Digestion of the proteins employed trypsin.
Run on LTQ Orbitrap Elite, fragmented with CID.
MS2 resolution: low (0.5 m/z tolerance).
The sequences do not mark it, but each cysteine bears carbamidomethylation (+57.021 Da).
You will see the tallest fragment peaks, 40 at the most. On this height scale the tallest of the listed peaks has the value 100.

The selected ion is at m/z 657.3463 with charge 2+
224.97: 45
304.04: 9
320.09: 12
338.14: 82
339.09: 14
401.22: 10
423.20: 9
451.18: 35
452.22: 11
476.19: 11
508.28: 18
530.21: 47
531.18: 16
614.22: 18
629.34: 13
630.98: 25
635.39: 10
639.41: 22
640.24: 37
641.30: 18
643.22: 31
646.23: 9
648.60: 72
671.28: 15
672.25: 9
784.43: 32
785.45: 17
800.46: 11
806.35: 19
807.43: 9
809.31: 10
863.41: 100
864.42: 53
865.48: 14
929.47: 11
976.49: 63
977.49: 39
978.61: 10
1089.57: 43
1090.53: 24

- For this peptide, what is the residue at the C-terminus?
  Arginine [R].

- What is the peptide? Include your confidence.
  SHLIGYLPEER, almost certain

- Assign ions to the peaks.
  863.41 y7, 338.14 b3, 648.60 precursor-H2O^2, 976.49 y8, 864.42 y7 iso1, 530.21 y4, 224.97 b2, 1089.57 y9, 977.49 y8 iso1, 451.18 b4, 784.43 b7, 643.22 y5, 1090.53 y9 iso1, 806.35 y6, 508.28 b5, 785.45 b7 iso1, 531.18 y4 iso1, 671.28 b6, 320.09 b3-H2O, 452.22 b4 iso1, 304.04 y2, 807.43 y6 iso1, 423.20 a4